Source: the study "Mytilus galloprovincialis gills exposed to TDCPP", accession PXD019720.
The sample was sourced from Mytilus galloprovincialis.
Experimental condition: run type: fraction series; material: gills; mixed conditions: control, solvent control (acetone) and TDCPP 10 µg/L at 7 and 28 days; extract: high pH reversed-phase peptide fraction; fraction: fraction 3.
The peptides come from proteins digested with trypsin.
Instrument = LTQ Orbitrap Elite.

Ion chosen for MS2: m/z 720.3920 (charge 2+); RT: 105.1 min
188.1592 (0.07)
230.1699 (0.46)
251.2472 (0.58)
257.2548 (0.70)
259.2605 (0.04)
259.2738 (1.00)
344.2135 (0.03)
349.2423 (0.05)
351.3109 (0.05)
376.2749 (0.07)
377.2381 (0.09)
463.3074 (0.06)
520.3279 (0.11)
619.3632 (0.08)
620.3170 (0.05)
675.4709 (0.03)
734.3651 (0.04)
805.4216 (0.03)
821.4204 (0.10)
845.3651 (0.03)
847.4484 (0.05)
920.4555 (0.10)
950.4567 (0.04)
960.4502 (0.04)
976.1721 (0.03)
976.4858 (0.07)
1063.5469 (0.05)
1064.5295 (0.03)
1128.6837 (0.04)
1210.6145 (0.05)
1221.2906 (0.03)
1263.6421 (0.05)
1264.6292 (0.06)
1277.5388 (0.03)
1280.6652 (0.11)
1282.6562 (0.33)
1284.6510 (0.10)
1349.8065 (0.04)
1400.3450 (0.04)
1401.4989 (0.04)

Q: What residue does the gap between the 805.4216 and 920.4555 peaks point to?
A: Difference 115.0339, in line with aspartate (D) (residue mass 115.0269).

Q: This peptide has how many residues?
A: 9 residues long.

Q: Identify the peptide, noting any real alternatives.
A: (tmt)-FLEGEDGSK(tmt) [almost certain]

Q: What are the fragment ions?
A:
230.1699 tag ion
349.2423 a1
376.2749 y1
377.2381 b1
463.3074 y2
520.3279 y3
619.3632 b3
805.4216 b5
821.4204 y6
920.4555 b6
950.4567 y7
1063.5469 y8

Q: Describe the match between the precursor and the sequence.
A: The computed m/z is 720.3928; the error is therefore -1.0 ppm.

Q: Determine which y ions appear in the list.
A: y1, y2, y3, y6, y7 and y8.